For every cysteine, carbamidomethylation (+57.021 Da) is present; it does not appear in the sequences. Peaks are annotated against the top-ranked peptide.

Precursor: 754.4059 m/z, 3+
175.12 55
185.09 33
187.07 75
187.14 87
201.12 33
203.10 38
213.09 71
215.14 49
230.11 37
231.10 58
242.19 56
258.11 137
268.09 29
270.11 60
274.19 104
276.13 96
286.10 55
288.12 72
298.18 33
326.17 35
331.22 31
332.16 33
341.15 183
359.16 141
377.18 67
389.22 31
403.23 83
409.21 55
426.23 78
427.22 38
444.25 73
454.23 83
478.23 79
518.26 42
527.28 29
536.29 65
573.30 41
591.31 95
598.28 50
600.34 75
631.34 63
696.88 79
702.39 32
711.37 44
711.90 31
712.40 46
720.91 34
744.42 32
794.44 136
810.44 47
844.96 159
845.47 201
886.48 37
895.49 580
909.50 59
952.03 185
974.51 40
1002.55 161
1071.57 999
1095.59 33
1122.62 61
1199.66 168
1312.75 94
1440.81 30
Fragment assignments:
175.12 → y1
274.19 → y2
403.23 → y3
518.26 → y4
631.34 → y5
744.42 → y6
845.47 → y7
974.51 → y8
1071.57 → y9
536.29 → y9^2+
1199.66 → y10
600.34 → y10^2+
1312.75 → y11
1440.81 → y12
720.91 → y12^2+
794.44 → y13^2+
844.96 → y14^2+
895.49 → y15^2+
952.03 → y16^2+
1002.55 → y17^2+
1095.59 → y19^2+
258.11 → b3
359.16 → b4
527.28 → y9-H2O^2+
711.90 → y12-H2O^2+
712.40 → y12-NH3^2+
886.48 → y15-H2O^2+
341.15 → b4-H2O
454.23 → b5-H2O
230.11 → a3
185.09 → int TT-H2O
187.07 → int GE
187.14 → int TI-CO
203.10 → int TT
213.09 → int ET-H2O
215.14 → int TI
231.10 → int ET
242.19 → int LK
270.11 → int GET-H2O
276.13 → int FQ
288.12 → int GET
377.18 → int TFQ
389.22 → int FQL
478.23 → int TTFQ
What it could be:
1. AGETITTFQLKPETILDEVR, 0.99
Mods: none | Molecular formula: C100H165N25O34 | Calculated mass: 2260.1951 Da | Backbone bonds with an ion: 18 of 19 | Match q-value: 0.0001 | Protein match: Aconitate hydratase B (acnB, P74582) | Position in protein: 311-330 | Measured neutral mass: 2260.196 Da | Order not fixed by the main ion series: G2-E3

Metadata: The origin of the sample is Synechocystis sp. PCC 6803 substr. GT-I. Sample conditions: strain: PCC 6803 substrain GT-I; material: cells; medium: BG-11; setting: turbidostat photobioreactor, artificial day-night light regime, 7% CO2. The proteins had been digested by trypsin. Spectra were acquired by HCD fragmentation; the instrument was Q Exactive HF.